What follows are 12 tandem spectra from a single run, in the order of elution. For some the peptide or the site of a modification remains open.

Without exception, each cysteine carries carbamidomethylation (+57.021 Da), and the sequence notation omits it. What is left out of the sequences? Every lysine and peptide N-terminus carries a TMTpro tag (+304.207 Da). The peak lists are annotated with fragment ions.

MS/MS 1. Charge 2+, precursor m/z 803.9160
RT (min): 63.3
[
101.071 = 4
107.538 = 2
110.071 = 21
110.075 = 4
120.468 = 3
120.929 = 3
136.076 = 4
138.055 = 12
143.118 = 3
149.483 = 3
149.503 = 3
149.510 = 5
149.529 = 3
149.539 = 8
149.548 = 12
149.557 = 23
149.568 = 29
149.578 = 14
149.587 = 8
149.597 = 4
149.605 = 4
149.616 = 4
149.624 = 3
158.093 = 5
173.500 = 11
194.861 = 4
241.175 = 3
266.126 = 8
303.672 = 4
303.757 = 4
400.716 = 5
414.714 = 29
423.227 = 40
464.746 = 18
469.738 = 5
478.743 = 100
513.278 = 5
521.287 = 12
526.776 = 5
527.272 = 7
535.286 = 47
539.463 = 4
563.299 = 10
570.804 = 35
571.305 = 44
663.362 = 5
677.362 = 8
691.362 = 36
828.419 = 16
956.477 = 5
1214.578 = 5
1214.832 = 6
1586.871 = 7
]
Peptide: no peptide assigned

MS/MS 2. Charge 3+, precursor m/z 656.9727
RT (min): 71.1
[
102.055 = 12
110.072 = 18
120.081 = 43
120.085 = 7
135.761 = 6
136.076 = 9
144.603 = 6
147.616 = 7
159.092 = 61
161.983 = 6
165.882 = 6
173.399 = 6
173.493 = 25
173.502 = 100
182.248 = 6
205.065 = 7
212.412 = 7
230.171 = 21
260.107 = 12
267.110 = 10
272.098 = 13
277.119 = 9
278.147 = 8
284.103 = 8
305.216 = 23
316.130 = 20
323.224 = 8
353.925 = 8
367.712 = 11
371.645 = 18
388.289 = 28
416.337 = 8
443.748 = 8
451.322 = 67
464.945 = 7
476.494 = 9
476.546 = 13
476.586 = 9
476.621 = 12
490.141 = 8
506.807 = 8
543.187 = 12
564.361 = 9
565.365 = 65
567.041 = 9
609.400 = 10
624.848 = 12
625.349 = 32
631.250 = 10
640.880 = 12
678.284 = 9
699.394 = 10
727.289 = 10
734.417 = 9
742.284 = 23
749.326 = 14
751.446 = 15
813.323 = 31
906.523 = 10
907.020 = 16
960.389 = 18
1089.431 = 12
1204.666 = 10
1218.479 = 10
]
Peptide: unidentified

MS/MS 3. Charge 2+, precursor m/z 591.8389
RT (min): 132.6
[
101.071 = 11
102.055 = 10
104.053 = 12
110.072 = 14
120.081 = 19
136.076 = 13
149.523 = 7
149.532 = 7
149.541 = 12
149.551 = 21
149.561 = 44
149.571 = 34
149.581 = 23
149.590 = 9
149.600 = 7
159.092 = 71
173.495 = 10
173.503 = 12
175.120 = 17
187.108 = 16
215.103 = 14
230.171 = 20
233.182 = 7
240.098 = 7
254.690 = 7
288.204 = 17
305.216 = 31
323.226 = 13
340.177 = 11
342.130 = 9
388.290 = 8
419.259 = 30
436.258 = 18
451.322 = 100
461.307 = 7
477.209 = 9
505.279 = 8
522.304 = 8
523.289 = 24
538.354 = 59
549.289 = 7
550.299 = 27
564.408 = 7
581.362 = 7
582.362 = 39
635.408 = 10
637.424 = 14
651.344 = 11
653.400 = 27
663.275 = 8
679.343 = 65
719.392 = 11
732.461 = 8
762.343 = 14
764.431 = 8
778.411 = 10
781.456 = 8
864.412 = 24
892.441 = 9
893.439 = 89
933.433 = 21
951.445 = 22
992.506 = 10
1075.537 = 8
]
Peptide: unassigned
A peptide near this m/z would explain some peaks: NMEVDVQAMK/3 at m/z 591.66, with y(1) 451.322, b(2) 550.299, y(2) 582.362, y(3) 653.400, b(3) 679.343, b(4) 778.411, y(4) 781.456, b(5) 893.439, b(6) 992.506

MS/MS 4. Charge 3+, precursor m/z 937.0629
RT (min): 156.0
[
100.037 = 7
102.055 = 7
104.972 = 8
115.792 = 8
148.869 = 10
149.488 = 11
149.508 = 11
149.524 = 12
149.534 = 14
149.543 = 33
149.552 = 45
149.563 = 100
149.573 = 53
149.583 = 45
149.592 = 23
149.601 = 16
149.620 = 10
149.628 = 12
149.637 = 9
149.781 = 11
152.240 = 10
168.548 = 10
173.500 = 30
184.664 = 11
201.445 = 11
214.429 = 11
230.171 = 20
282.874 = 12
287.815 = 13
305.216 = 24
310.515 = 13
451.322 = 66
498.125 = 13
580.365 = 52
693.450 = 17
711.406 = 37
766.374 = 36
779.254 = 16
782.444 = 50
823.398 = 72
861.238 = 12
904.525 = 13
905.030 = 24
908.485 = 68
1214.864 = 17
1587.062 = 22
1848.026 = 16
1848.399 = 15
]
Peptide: unassigned

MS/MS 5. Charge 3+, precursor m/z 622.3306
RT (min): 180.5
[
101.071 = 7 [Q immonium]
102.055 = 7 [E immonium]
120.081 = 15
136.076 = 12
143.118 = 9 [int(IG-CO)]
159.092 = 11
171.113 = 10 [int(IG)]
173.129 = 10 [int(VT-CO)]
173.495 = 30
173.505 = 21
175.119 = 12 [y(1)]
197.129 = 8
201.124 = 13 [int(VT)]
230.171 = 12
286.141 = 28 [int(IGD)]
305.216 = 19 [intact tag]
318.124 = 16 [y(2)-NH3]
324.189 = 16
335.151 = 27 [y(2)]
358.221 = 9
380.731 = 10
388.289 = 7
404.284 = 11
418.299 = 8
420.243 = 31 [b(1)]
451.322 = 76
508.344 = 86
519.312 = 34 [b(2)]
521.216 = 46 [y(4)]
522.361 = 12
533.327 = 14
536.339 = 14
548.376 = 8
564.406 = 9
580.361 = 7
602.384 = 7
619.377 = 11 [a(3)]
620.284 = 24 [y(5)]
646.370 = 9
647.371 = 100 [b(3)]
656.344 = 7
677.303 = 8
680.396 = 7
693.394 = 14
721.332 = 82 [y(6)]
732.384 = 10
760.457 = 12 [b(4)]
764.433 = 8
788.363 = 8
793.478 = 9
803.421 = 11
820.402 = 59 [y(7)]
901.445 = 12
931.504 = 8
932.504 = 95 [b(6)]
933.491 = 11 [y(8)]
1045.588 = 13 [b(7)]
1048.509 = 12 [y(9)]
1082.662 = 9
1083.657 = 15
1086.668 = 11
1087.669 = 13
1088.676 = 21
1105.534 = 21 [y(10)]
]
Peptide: DVQIGDIVTVGECR - 90%
Intensity explained: 55%
Cleavages seen: 12 of 13

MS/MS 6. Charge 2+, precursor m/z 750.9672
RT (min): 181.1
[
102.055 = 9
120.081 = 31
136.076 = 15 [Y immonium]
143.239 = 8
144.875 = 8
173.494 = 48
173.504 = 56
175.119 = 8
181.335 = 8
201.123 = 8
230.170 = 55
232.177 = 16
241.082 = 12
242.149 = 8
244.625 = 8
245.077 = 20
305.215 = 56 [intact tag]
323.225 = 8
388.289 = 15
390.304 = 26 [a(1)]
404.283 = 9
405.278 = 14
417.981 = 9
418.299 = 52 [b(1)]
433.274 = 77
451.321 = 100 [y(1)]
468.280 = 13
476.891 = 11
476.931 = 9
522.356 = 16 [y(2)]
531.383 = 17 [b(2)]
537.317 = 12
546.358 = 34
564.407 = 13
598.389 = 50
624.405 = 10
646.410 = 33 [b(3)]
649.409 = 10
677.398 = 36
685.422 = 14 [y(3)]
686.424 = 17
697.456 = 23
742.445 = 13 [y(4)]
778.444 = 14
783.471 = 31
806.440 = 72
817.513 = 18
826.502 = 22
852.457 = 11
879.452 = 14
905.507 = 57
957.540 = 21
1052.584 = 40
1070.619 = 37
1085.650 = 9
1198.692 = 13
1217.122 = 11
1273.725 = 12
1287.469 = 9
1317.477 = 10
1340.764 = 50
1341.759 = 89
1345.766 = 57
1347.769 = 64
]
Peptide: IIDLGYAK - 90%
Intensity explained: 20%
Cleavages seen: 7 of 7
Probable second peptide in the scan: QLMEVFK/2 at m/z 751.95, with b(2) 546.358, y(2) 598.389, b(3) 677.398, y(3) 697.456, b(4) 806.440, y(4) 826.502, b(5) 905.507, y(5) 957.540, b(6) 1052.584, y(6) 1070.619

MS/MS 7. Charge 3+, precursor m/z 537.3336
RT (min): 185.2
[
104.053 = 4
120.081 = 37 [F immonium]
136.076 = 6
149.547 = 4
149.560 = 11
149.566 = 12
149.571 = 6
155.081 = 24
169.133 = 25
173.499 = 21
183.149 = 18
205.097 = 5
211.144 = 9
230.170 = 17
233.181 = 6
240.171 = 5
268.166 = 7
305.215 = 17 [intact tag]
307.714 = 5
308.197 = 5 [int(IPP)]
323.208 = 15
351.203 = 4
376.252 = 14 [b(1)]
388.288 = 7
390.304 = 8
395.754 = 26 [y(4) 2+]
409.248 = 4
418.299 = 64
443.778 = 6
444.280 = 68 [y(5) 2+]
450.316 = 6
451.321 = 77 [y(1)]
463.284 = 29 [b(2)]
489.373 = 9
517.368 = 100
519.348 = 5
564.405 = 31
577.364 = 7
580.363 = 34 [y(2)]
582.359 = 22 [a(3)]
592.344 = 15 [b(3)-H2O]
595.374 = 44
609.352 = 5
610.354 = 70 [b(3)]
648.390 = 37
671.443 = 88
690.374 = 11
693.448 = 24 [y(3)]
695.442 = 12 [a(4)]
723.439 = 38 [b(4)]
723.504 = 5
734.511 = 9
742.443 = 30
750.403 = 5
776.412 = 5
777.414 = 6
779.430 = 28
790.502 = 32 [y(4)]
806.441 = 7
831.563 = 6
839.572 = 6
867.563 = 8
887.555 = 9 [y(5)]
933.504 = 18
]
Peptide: ASFIPPLEK - 99%
Intensity explained: 41%
Cleavages seen: 8 of 8
Taxon: Bos taurus

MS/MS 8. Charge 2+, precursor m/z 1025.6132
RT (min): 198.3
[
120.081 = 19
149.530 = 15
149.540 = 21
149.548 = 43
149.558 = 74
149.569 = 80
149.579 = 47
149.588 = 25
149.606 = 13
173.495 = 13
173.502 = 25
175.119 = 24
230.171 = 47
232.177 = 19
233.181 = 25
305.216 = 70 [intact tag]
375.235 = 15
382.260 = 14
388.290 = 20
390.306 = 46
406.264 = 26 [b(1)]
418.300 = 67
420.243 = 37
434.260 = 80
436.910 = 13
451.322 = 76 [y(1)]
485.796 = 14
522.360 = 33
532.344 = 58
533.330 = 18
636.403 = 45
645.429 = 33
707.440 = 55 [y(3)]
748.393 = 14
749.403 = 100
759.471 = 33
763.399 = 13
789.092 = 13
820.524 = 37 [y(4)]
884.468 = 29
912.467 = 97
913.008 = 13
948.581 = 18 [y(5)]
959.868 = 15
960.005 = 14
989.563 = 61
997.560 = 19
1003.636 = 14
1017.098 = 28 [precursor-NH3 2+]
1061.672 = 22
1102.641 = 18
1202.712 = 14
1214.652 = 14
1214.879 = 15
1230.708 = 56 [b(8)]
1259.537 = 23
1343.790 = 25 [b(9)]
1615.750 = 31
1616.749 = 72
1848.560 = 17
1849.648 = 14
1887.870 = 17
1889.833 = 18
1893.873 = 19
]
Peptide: TLQAEVRQLQQK - 55%; alternatively something else - 45%

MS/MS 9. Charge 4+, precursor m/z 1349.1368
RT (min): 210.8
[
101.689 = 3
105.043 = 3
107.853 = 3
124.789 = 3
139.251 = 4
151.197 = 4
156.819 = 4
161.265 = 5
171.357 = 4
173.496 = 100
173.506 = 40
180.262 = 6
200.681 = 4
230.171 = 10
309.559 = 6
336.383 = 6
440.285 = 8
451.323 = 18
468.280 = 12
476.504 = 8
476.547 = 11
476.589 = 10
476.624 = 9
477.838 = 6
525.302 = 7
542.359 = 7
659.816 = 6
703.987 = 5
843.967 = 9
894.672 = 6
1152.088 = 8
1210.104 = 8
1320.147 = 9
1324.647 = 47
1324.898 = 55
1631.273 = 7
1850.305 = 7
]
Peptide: not identified

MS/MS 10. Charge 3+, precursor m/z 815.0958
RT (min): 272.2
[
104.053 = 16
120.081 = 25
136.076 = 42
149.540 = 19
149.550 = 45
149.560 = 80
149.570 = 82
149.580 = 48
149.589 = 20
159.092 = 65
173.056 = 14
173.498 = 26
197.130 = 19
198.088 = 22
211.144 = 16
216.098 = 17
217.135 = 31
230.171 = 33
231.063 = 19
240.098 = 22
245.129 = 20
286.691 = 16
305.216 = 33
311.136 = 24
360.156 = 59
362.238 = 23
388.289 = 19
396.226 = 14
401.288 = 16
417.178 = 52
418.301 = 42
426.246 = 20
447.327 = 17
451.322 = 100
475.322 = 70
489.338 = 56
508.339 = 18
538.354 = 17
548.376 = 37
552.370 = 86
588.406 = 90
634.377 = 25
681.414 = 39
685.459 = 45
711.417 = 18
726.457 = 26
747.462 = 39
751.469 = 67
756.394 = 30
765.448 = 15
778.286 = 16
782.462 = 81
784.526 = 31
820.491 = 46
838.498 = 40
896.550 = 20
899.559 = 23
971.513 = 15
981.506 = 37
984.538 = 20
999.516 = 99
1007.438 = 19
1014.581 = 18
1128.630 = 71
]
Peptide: no confident match

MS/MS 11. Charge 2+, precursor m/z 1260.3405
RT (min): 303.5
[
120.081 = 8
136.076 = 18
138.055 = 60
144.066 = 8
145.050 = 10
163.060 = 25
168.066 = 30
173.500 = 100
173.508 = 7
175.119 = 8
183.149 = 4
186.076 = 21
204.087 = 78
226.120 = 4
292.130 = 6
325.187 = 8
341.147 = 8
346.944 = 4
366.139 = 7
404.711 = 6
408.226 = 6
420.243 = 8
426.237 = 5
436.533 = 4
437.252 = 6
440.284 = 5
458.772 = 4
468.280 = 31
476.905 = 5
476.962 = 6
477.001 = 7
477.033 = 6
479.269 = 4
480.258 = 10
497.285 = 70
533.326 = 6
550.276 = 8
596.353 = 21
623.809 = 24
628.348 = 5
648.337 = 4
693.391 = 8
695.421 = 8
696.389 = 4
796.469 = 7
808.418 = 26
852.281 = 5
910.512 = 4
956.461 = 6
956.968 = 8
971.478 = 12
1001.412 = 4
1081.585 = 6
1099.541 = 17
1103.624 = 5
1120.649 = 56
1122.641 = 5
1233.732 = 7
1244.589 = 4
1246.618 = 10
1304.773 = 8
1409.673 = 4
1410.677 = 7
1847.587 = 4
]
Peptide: unidentified

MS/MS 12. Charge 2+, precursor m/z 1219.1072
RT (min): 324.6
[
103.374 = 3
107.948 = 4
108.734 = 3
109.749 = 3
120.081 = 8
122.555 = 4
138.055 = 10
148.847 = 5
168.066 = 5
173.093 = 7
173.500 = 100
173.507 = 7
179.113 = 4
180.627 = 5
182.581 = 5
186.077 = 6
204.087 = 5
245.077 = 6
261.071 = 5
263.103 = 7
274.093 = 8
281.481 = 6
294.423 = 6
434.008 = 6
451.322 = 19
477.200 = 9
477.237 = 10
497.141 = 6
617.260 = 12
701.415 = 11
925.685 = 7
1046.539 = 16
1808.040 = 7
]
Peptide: none found

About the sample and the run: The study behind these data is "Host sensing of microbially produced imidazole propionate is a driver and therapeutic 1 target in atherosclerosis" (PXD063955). Biological source: Mus musculus. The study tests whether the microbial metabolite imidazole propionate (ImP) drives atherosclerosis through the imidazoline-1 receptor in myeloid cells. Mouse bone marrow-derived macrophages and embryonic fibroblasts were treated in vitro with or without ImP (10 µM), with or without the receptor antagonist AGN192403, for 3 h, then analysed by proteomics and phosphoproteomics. Proteolysis was carried out with trypsin. Peptides were fragmented with HCD and the spectra were recorded on Orbitrap Fusion.